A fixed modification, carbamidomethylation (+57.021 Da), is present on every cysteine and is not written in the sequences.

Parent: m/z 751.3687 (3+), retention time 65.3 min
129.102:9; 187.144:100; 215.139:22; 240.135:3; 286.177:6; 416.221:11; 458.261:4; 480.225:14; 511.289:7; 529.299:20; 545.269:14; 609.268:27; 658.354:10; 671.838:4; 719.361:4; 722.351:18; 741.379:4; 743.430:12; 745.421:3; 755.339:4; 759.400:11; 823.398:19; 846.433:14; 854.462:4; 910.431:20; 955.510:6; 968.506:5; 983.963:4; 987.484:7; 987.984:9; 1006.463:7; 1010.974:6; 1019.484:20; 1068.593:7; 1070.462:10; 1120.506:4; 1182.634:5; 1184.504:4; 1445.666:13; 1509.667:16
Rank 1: TIASEKLPDLNCSTIESAM(ox)R
Match probability: 99%
Precursor error: +0.8 ppm
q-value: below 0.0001
From protein: Large ribosomal subunit protein uL11c (KIW84_053169, A0A9D5AIF5)
Protein positions: 177-196
Organism: Pisum sativum
Annotated peaks: 480.23 y4, 609.27 y5, 722.35 y6, 823.40 y7, 910.43 y8, 1070.46 y9, 1184.50 y10, 1509.67 y13, 755.34 y13²⁺, 983.96 y17²⁺, 1019.48 y18²⁺, 215.14 b2, 286.18 b3, 743.43 b7, 955.51 b9, 1068.59 b10, 1182.63 b11, 671.84 b12²⁺, 545.27 y5-CH4SO, 658.35 y6-CH4SO, 759.40 y7-CH4SO, 846.43 y8-CH4SO, 1006.46 y9-CH4SO, 1120.51 y10-CH4SO, 1445.67 y13-CH4SO, 987.48 y18-CH4SO²⁺, 1010.97 y18-NH3²⁺, 187.14 a2, 458.26 internal-SEKL, 987.98 y18-CH4SO²⁺ M+1

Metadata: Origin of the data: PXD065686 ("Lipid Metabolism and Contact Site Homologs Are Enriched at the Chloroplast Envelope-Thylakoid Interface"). Sample: Lathyrus oleraceus. Conditions of this sample: material: chloroplast membrane fraction; extract: sucrose gradient membrane fraction, in-gel tryptic digest. Proteolysis: trypsin. The peptides were measured on Orbitrap Eclipse.